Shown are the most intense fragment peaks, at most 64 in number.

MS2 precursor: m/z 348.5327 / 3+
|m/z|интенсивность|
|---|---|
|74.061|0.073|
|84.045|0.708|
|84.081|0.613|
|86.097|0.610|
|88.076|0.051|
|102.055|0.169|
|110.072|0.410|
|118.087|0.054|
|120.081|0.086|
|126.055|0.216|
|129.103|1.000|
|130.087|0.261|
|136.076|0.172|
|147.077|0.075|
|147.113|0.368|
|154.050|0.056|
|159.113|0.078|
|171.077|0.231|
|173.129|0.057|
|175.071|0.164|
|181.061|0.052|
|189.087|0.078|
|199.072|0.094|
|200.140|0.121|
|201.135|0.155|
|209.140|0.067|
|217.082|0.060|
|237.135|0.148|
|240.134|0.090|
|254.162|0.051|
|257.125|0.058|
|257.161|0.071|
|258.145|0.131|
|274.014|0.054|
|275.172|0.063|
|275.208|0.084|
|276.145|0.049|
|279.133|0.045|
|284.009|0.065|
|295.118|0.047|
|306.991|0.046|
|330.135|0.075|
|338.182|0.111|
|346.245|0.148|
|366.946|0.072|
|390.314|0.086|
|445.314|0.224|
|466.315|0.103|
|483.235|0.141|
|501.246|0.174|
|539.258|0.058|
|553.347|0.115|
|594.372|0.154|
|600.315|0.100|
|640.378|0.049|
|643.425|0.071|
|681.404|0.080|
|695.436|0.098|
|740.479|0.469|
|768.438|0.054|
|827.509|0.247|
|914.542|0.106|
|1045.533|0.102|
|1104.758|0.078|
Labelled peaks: 74.06 -> y1^2 | 84.05 -> immonium E-H2O | 84.08 -> immonium K-NH3 | 86.10 -> immonium L/I | 102.06 -> a1 | 129.10 -> y1-H2O | 130.09 -> y1-NH3 | 147.11 -> y1 | 189.09 -> a2 | 199.07 -> b2-H2O | 217.08 -> b2 | 257.16 -> y2-H2O | 258.15 -> y2-NH3 | 275.17 -> y2 | 466.32 -> int. PRVI | 539.26 -> b5-H2O | 594.37 -> int. PRVIQ | 643.43 -> y5 | 740.48 -> y6 | 827.51 -> y7 | 914.54 -> y8
Potential peptides:
1) ESSPRVIQK, very high
Modified residues: none; Formula: C44H78N14O15; Calculated mass: 1042.5771 Da; Matched intensity: 55%; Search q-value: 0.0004; Organism: Homo sapiens; Measured neutral mass: 1042.576 Da; Residues whose order the peaks leave open: R5-I7
Probable second peptide in the scan: HVTYVVAKK, 3+, precursor 348.88. Ions: 237.14 -> b2 | 275.21 -> y2 | 338.18 -> b3 | 346.25 -> y3 | 445.31 -> y4 | 501.25 -> b4 | 600.32 -> b5

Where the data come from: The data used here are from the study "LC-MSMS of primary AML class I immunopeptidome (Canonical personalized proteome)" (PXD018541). The analysed material came from Homo sapiens. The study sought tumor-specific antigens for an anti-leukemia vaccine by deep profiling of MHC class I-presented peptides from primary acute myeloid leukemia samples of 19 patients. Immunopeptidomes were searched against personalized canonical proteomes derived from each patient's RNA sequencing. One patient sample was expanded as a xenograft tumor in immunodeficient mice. Conditions of this sample: material: leukemic blasts; clinical group: acute myeloid leukemia; extract: MHC class I peptides. Protease: none. Mass spectrometer: Q Exactive HF.